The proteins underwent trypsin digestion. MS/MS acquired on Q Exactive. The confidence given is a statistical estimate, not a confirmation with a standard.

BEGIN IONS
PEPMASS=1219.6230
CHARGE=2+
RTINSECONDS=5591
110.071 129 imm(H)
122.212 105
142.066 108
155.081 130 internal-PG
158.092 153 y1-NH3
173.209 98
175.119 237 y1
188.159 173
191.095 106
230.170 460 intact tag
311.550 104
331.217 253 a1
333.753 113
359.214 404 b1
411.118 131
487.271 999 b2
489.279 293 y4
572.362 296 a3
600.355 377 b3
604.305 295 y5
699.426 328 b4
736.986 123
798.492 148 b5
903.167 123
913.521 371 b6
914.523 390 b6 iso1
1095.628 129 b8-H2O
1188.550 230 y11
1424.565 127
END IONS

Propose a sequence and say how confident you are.
[TMT6plex]-EQIVVDLSHPGVSEDDQVSR 99%

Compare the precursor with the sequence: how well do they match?
The error is +1.1 ppm relative to the theoretical m/z of 1219.6217.

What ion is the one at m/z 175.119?
It is y1 at m/z 175.119: the last residue (R), charge 1+.

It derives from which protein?
UDP-glucose 6-dehydrogenase (UGDH, O60701), residues 374 to 393.